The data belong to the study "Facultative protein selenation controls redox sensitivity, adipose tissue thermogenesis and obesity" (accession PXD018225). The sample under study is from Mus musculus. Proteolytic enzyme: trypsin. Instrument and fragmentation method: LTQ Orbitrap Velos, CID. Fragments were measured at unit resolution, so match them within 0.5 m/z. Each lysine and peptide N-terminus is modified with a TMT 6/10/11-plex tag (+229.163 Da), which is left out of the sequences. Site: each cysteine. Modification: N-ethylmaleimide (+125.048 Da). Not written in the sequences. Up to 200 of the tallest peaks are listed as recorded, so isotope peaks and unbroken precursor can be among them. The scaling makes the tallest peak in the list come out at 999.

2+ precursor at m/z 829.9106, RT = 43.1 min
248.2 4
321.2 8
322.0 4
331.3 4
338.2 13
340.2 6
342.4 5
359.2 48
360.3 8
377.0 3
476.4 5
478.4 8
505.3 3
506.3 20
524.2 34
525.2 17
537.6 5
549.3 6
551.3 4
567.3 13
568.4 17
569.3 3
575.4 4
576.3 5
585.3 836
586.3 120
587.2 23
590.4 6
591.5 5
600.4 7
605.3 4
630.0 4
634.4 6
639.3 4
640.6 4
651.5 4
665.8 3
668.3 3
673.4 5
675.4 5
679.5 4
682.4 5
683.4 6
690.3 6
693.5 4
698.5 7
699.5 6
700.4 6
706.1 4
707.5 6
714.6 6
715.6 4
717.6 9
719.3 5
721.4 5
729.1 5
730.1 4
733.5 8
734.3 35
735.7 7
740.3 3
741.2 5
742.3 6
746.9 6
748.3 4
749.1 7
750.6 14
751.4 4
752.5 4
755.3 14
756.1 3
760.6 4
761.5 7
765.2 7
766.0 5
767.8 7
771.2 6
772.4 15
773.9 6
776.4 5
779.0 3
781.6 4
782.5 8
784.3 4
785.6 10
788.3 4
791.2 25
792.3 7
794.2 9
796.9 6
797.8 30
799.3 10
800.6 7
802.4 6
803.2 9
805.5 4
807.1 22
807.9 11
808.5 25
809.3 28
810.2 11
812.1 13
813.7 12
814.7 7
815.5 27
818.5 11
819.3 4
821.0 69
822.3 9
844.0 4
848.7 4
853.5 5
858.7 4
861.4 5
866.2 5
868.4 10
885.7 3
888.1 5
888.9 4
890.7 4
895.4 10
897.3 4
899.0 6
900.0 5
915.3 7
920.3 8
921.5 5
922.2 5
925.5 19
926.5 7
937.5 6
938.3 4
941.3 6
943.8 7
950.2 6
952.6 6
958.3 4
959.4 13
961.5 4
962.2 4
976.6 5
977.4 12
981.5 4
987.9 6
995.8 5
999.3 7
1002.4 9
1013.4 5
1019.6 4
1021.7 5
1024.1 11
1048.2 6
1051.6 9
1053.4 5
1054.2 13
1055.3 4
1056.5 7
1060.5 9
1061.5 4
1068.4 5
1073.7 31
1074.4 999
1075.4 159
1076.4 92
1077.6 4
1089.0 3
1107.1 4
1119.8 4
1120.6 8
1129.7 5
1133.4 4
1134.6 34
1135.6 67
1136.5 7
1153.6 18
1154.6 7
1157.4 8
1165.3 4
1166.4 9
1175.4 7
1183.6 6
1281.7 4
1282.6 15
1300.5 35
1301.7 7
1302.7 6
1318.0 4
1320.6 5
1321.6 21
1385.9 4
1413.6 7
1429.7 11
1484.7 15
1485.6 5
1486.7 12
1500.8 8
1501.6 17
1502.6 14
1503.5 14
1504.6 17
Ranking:
#1 EFCGPADPEIAR - high
Explained intensity: 59%
Bond coverage: 4 of 11
Protein's organism: Mus musculus
Matched peaks: b(2) = 506.3, y(5) = 585.3, y(5) isotope = 586.3, b(3) = 734.3, b(4) = 791.2, b(4) isotope = 792.3, prec-H2O++ = 821.0, b(7) = 1074.4, b(7) isotope = 1075.4, y(10)-H2O = 1135.6, y(10)-H2O isotope = 1136.5